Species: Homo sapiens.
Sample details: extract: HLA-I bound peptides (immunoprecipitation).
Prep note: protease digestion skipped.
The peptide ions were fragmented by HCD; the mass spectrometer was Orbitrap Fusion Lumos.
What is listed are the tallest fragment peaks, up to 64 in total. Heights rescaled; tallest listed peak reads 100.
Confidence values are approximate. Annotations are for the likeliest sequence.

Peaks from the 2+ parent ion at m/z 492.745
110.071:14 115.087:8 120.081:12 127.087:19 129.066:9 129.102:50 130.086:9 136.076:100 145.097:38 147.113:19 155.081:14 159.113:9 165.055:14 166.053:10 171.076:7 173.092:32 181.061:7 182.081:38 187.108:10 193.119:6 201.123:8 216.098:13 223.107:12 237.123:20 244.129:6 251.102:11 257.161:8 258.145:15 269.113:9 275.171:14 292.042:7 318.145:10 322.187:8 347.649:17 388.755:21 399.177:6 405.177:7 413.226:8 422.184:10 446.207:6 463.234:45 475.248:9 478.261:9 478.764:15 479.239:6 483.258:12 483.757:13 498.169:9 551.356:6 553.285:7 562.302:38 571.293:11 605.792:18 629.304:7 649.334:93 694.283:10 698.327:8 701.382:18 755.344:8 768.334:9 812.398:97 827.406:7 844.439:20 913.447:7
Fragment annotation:
ion	m/z
y1 +K	147.113
y2 +Q	275.171
y4 +GM	463.234
y5 +V	562.302
y6 +S	649.334
y7 +Y	812.398
y8 +T	913.447
b2 +AT	173.092
y1-H2O	129.102
y1-NH3	130.086
y2-H2O	257.161
y2-NH3	258.145
y4-NH3	446.207
b2-H2O	155.081
b3-H2O	318.145
b4-H2O	405.177
a2	145.097
int. SV-CO	159.113
int. SV	187.108
int. YS-CO	223.107
int. SVG	244.129
int. YS	251.102
immonium Y	136.076
Putative IDs:
* ATYSVGMQK (confidence 99%)
Modifications: none | Neutral mass: 983.475 Da | Order not fixed by the main ion series: G6-M7